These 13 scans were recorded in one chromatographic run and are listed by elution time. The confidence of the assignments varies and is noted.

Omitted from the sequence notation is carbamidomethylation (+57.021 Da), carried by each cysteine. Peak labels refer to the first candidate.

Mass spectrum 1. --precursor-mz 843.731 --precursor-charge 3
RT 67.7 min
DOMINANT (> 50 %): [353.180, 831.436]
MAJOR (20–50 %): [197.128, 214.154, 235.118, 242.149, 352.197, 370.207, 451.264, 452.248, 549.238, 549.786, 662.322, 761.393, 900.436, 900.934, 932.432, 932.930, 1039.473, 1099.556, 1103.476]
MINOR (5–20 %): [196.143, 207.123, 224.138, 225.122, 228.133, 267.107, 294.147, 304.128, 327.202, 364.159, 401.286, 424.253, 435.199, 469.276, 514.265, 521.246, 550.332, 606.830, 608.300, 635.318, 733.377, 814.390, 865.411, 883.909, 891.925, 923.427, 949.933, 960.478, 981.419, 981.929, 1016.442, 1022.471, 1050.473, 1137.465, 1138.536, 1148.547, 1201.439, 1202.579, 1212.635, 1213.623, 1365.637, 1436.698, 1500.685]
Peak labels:
* 197.128 = int. VP
* 207.123 = int. PH-28
* 214.154 = a2
* 224.138 = b2-18
* 225.122 = b2-17
* 228.133 = int. QV
* 235.118 = int. PH
* 242.149 = b2
* 267.107 = int. HE
* 294.147 = y2
* 327.202 = int. QVV
* 352.197 = b3-18
* 353.180 = b3-17
* 364.159 = int. PHE
* 370.207 = b3
* 424.253 = int. QVVP
* 451.264 = b4-18
* 452.248 = b4-17
* 469.276 = b4
* 514.265 = b10-18^2
* 549.238 = int. PHEGGA
* 549.786 = b11-18^2
* 550.332 = b5-18
* 608.300 = y5
* 814.390 = y7-98
* 883.909 = b17-18^2
* 932.432 = y18-98^2
* 932.930 = y18-98^2 iso1
* 981.419 = y18^2
* 981.929 = y18^2 iso1
* 1016.442 = y9-98
* 1099.556 = b11-17
* 1103.476 = y10-98
* 1201.439 = y10
* 1212.635 = b12-17
Leading candidate: QLQVVPHEGGALVSSDS(+79.97)HSNLM(+15.99)K (medium, 75%) or QLQVVPHEGGALVSS(+79.97)DSHSNLM(+15.99)K (very low, 5%) or QLQVVPHEGGALVSSDSHS(+79.97)NLM(+15.99)K (very low, 5%)
These differ only in where the modification sits.

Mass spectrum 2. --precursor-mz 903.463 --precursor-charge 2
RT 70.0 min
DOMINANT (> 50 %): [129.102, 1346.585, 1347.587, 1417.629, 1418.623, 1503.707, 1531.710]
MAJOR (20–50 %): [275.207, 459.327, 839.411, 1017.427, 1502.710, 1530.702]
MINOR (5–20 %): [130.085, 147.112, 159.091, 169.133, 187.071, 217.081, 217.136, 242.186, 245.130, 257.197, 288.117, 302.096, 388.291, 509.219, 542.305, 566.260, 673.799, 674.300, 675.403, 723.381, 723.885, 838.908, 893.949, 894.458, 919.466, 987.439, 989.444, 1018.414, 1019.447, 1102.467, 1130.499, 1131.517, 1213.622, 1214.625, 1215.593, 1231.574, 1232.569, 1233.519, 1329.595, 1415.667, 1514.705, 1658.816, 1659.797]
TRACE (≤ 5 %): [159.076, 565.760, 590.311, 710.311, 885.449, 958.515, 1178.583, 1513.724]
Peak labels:
* 129.102 = y1-18
* 130.085 = y1-17
* 147.112 = y1
* 217.136 = a2
* 245.130 = b2
* 257.197 = y2-18
* 275.207 = y2
* 288.117 = int. TDA
* 388.291 = y3
* 459.327 = y4
* 509.219 = b8^2
* 565.760 = b9^2
* 566.260 = b9^2 iso1
* 673.799 = b11^2
* 674.300 = b11^2 iso1
* 675.403 = y6
* 723.381 = y12^2
* 723.885 = y12^2 iso1
* 893.949 = p-18^2
* 894.458 = p-17^2
* 1017.427 = b8
* 1130.499 = b9
* 1231.574 = b10
* 1232.569 = b10 iso1
* 1346.585 = b11
* 1347.587 = b11 iso1
* 1417.629 = b12
* 1418.623 = b12 iso1
* 1502.710 = a13
* 1503.707 = a13 iso1
* 1530.702 = b13
* 1531.710 = b13 iso1
* 1658.816 = b14
Leading candidate: LMDENREEITDALKK with an M+1 precursor (high, 99%)

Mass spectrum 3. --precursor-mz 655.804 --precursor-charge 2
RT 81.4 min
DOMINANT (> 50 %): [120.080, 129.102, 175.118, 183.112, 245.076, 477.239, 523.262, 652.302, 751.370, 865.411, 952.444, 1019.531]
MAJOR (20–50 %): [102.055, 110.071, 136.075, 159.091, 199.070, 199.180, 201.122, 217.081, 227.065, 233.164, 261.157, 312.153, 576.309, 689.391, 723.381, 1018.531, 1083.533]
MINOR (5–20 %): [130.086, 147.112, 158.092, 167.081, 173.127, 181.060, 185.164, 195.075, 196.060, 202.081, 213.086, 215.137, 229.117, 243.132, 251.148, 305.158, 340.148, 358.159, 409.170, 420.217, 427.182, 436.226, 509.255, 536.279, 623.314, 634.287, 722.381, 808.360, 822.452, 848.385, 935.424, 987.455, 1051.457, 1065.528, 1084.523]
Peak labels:
* 102.055 = a1
* 120.080 = imm(F)
* 158.092 = y1-17
* 173.127 = int. LS-28
* 175.118 = y1
* 183.112 = int. LS-18
* 201.122 = int. LS
* 202.081 = int. SN
* 217.081 = a2
* 227.065 = b2-18
* 229.117 = int. DL
* 245.076 = b2
* 305.158 = y2-17
* 340.148 = b3-18
* 358.159 = b3
* 427.182 = b4-18
* 436.226 = y3
* 523.262 = y4
* 634.287 = y5-18
* 652.302 = y5
* 751.370 = y6
* 848.385 = y7-17
* 865.411 = y7
* 935.424 = y8-17
* 952.444 = y8
* 1065.528 = y9
Leading candidate: EDLSNVESNFR with an M+1 precursor (high, 99%)

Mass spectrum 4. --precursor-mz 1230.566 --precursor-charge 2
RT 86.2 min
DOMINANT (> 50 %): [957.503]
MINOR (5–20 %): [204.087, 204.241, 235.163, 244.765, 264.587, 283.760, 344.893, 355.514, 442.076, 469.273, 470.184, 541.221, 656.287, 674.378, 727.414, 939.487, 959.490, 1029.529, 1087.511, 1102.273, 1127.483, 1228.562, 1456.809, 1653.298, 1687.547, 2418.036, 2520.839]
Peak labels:
* 470.184 = b5-18
* 541.221 = b6-18
* 674.378 = y7
* 939.487 = y10-18
* 957.503 = y10
Leading candidate: ETEGAAESTFGYTSAPGEGGIVNSK with an M+1 precursor (low, 60%)

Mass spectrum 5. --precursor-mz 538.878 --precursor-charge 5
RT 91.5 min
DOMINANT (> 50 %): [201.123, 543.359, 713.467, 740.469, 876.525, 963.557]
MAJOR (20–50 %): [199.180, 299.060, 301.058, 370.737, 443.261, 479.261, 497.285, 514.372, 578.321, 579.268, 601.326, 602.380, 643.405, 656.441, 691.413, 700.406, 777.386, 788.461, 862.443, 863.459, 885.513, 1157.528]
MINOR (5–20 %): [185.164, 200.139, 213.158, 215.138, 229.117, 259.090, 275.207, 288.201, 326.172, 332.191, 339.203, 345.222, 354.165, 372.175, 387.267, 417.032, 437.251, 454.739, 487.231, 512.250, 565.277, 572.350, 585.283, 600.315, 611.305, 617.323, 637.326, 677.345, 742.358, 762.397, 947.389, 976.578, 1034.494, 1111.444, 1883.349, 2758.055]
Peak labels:
* 259.090 = b2
* 275.207 = y2
* 354.165 = b3-18
* 372.175 = b3
* 443.261 = y7^2
* 602.380 = y5
* 788.461 = y6
* 885.513 = y7
Leading candidate: EEIIPIAAHHDQTGEYPWEVVKK with an M+1 precursor (fairly high, 90%)

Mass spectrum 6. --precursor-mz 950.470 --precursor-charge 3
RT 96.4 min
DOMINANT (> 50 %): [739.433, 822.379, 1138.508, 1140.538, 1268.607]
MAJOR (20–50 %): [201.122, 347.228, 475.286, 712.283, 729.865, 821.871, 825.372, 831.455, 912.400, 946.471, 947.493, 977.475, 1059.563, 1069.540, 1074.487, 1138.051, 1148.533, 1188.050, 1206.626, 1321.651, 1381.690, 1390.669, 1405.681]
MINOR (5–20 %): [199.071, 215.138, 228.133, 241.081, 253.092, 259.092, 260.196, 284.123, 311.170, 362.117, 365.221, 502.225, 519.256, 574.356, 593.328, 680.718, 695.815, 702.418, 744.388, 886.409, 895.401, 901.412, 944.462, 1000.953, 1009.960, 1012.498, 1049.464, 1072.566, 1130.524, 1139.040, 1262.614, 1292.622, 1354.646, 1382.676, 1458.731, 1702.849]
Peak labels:
* 201.122 = int. LS
* 228.133 = int. QV
* 253.092 = int. HD
* 260.196 = y2
* 284.123 = b3-18
* 347.228 = y3
* 475.286 = y4
* 574.356 = y5
* 702.418 = y6
* 712.283 = b7
* 729.865 = y12^2
* 821.871 = b15^2
* 822.379 = b15^2 iso1
* 825.372 = b8
* 831.455 = y7
* 886.409 = b16-18^2
* 895.401 = b16^2
* 912.400 = b9
* 944.462 = p-17^3
* 946.471 = y8
* 1012.498 = y17^2
* 1049.464 = b10
* 1059.563 = y9
* 1130.524 = b11-18
* 1148.533 = b11
* 1206.626 = y10
* 1321.651 = y11
* 1390.669 = b13
* 1458.731 = y12
Leading candidate: ATESDAHLSHVLEHDFLDEQVQSIK with an M+1 precursor (high, 99%)

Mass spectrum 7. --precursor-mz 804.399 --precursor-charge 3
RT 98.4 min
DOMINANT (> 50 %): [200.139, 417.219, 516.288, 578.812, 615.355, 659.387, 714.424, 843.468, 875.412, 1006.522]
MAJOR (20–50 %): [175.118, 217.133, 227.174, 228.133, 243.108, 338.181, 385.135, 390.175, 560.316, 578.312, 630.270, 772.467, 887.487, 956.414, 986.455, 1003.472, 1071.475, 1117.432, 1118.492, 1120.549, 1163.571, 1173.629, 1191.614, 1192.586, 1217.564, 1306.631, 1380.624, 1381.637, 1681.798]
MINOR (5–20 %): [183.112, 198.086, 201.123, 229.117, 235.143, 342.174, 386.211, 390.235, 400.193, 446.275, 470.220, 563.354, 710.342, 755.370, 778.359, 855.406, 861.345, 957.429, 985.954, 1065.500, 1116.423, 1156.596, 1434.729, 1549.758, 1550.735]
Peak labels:
* 175.118 = y1
* 200.139 = a2
* 228.133 = b2
* 243.108 = int. GGQ
* 342.174 = b3
* 390.175 = int. NQF
* 400.193 = y4-17
* 417.219 = y4
* 516.288 = y5
* 615.355 = y6
* 714.424 = y7
* 843.468 = y8
* 1006.522 = y9
* 1191.614 = y11
* 1306.631 = y12
* 1434.729 = y13
* 1549.758 = y14
Leading candidate: NINQFIMDKDANYEVVVGGQR with an M+1 precursor (high, 98%)

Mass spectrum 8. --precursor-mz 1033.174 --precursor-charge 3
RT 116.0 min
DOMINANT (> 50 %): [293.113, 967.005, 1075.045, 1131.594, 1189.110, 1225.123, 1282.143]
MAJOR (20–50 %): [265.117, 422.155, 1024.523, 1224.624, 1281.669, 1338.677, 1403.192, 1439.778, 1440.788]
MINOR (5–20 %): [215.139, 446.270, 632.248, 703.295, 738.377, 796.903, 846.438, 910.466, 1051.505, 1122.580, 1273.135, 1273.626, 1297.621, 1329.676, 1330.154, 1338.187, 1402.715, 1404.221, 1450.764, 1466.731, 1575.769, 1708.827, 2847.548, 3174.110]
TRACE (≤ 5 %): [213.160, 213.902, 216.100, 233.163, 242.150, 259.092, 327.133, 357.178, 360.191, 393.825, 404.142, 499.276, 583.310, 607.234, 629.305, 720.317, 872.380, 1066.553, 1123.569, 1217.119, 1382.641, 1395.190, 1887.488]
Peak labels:
* 215.139 = int. IT
* 242.150 = int. LQ
* 259.092 = int. EE
* 265.117 = a2
* 293.113 = b2
* 357.178 = int. ELN
* 404.142 = b3-18
* 422.155 = b3
* 446.270 = y4
* 632.248 = b5-17
* 703.295 = b6-17
* 720.317 = b6
* 738.377 = y6
* 796.903 = y14^2
* 846.438 = y15^2
* 910.466 = y16^2
* 967.005 = y17^2
* 1024.523 = y18^2
* 1051.505 = y9
* 1075.045 = y19^2
* 1122.580 = y20-18^2
* 1131.594 = y20^2
* 1189.110 = y21^2
* 1224.624 = y22^2
* 1225.123 = y22^2 iso1
* 1273.135 = y23-17^2
* 1329.676 = y24-17^2
* 1338.187 = y24^2
* 1338.677 = y24^2 iso1
* 1402.715 = y25^2
* 1575.769 = y14-17
Leading candidate: YEELNADITDLQVSNIARPSEYESAIR with an M+1 precursor (medium, 65%) or YEELN(+0.98)ADITDLQVSNIARPSEYESAIR (very low, 35%)
A deamidated peptide is hard to tell from a heavier isotope of the unmodified one.

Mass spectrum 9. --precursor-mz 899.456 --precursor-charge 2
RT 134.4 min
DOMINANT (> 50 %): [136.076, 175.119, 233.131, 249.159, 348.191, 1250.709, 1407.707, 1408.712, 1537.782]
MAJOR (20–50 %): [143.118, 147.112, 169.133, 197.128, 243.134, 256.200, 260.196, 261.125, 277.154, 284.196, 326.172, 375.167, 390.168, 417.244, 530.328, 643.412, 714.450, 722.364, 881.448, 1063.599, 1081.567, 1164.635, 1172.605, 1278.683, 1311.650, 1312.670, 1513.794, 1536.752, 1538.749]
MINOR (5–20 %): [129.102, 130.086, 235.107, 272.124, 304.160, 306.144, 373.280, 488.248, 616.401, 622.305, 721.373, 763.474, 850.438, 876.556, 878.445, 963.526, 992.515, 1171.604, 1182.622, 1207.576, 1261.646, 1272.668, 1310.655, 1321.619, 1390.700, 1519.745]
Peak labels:
* 136.076 = imm(Y)
* 175.119 = y1
* 197.128 = b2-64
* 233.131 = a2
* 261.125 = b2
* 304.160 = y2
* 326.172 = b3-64
* 390.168 = b3
* 417.244 = y3
* 530.328 = y4
* 643.412 = y5
* 714.450 = y6
* 1063.599 = y8
* 1164.635 = y9
* 1261.646 = y10-17
* 1278.683 = y10
* 1390.700 = y11-17
* 1407.707 = y11
* 1408.712 = y11 iso1
* 1519.745 = y12-17
* 1536.752 = y12
Leading candidate: M(+15.99)LEENTYWALLLER with an M+1 precursor (high, 99%)

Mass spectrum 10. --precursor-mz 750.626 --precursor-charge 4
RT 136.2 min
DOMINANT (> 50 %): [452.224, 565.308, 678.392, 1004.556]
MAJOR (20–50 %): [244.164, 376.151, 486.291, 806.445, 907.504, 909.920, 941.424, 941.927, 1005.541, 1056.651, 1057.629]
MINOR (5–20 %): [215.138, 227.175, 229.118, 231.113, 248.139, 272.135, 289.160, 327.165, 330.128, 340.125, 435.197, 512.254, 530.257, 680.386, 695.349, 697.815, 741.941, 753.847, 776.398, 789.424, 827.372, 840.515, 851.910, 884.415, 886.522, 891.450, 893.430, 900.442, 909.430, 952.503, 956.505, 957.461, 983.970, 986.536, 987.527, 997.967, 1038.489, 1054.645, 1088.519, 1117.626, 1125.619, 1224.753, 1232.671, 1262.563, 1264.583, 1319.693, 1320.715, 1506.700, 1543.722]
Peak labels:
* 215.138 = int. TI
* 227.175 = int. IL
* 229.118 = b2
* 272.135 = y2-17
* 289.160 = y2
* 327.165 = int. PTQ
* 340.125 = int. HSD
* 376.151 = b3
* 435.197 = y3-17
* 452.224 = y3
* 565.308 = y4
* 678.392 = y5
* 789.424 = y6-17
* 806.445 = y6
* 891.450 = y15-17^2
* 907.504 = y7
* 941.424 = b16^2
* 941.927 = b16^2 iso1
* 957.461 = b8
* 986.536 = y8-18
* 987.527 = y8-17
* 997.967 = b17^2
* 1004.556 = y8
* 1088.519 = b19-17^2
* 1117.626 = y9
* 1232.671 = y10
* 1319.693 = y11
Leading candidate: DLM(+15.99)LMSHLQDTIQHSDIPTQILYNR with an M+1 precursor (fairly high, 90%) or DLMLM(+15.99)SHLQDTIQHSDIPTQILYNR with an M+1 precursor (very low, 10%)
These differ only in where the modification sits.

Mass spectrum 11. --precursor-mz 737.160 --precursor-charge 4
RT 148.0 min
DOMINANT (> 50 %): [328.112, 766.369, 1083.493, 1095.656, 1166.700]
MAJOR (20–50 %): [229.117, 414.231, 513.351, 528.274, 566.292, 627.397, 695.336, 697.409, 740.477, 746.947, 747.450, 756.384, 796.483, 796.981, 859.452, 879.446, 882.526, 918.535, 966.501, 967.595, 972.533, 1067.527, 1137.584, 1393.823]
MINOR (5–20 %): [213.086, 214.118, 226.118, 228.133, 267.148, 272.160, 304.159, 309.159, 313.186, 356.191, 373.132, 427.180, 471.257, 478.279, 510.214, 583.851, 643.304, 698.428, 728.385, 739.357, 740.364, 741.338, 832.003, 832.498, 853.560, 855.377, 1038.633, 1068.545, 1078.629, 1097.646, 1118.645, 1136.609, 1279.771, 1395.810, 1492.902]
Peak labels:
* 213.086 = int. PD
* 214.118 = int. VN
* 228.133 = int. IN
* 229.117 = b2
* 272.160 = int. VTA
* 313.186 = int. VVN
* 328.112 = int. PDD
* 356.191 = int. NLAG
* 414.231 = int. KN(+0.98)GI
* 427.180 = int. PDDV
* 471.257 = b4
* 513.351 = y4
* 583.851 = y11^2
* 627.397 = y5
* 643.304 = b6
* 697.409 = y13^2
* 739.357 = b7-17
* 740.477 = y6
* 746.947 = y14^2
* 747.450 = y14^2 iso1
* 756.384 = b7
* 796.483 = y15^2
* 796.981 = y15^2 iso1
* 832.003 = y16^2
* 853.560 = y7
* 882.526 = y17^2
* 967.595 = y8
* 1038.633 = y9
* 1078.629 = y10-17
* 1083.493 = b10
* 1095.656 = y10
* 1166.700 = y11
* 1279.771 = y12
* 1393.823 = y13
* 1492.902 = y14
Leading candidate: DINKN(+0.98)GIPDDVTAVVNLAGANILNPLKR (fairly high, 90%) or DIN(+0.98)KNGIPDDVTAVVNLAGANILNPLKR (very low, 5%)
These differ only in where the modification sits.

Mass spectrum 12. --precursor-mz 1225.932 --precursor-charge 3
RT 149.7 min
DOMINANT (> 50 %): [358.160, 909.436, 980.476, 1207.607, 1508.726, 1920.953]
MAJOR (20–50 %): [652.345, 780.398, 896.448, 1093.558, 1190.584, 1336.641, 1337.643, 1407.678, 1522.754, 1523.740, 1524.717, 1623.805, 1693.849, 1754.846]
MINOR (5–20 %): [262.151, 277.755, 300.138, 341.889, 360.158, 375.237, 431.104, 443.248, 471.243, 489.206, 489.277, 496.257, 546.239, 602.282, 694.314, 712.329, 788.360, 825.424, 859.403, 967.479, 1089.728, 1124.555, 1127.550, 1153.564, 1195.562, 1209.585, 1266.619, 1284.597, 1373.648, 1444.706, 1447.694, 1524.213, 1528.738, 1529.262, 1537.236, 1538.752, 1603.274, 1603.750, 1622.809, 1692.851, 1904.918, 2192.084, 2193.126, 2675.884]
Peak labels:
* 262.151 = y2
* 300.138 = int. PMA
* 358.160 = b3
* 360.158 = int. DLM
* 375.237 = y3
* 443.248 = a4
* 471.243 = b4
* 489.277 = y4
* 546.239 = int. DLMW
* 602.282 = b5
* 652.345 = y5
* 780.398 = y6
* 788.360 = b6
* 859.403 = b7
* 909.436 = y7
* 980.476 = y8
* 1093.558 = y9
* 1190.584 = y10-17
* 1207.607 = y10
* 1336.641 = y11
* 1337.643 = y11 iso1
* 1407.678 = y12
* 1508.726 = y13
* 1528.738 = y28-17^2
* 1537.236 = y28^2
* 1692.851 = y15
* 1693.849 = y15 iso1
* 1754.846 = b16
* 1920.953 = y17
* 2192.084 = y20
Leading candidate: LEDLMWAALTDSHTGLPMAITAENLAEQYNISR with an M+1 precursor (high, 99%)

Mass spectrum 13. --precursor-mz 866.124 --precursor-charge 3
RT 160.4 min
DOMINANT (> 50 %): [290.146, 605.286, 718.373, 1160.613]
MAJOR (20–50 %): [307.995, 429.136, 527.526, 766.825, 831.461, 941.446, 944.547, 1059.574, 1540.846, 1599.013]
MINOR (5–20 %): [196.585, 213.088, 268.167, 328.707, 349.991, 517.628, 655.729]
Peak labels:
* 213.088 = int. PD
* 268.167 = int. PGL
* 290.146 = y2
* 605.286 = y5
* 718.373 = y6
* 831.461 = y7
* 944.547 = y8
* 1059.574 = y9
* 1160.613 = y10
* 1540.846 = y14
Leading candidate: VQNWALPDMPGLITDILLSLDDR with an M+1 precursor (fairly high, 85%)

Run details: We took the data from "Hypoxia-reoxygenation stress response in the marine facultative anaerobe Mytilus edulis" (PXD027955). The specimen is from Mytilus edulis. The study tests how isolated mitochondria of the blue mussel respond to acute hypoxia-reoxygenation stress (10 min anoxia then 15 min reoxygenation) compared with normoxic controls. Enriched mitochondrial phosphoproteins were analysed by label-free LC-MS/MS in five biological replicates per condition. Experimental condition: material: digestive gland mitochondria; extract: phosphoprotein enrichment; treatment: hypoxia-reoxygenation (10 min anoxia, 15 min reoxygenation). Protease: trypsin. Source instrument: Q Exactive.